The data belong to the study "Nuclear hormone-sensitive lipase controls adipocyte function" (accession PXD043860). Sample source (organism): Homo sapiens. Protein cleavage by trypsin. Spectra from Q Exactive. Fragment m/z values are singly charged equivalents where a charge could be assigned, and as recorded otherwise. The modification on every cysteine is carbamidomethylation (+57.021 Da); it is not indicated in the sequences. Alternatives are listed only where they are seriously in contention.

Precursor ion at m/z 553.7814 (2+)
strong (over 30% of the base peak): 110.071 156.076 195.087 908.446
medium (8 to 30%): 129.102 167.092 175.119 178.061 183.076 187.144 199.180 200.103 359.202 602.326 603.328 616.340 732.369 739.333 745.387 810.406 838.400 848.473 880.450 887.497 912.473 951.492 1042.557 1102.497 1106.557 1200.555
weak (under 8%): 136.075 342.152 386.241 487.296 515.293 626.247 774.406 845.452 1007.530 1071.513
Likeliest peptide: GHFHM(ox)IVIH
Confidence: 99%
Elemental formula: C51H75N15O11S; Monoisotopic mass: 1105.5491 Da; Precursor mass error: -0.8 ppm; Cleavages seen: 6 of 8; Organism: Homo sapiens; Peptide ends: one end was not made by the enzyme
Peak assignments: 156.076 y1+; 912.473 y7+; 195.087 b2+; 342.152 b3+; 626.247 b5+; 739.333 b6+; 838.400 b7+; 951.492 b8+; 848.473 y7-CH4SO+; 774.406 b7-CH4SO+; 167.092 a2+; 810.406 a7+; 1106.557 precursor+; 110.071 imm. H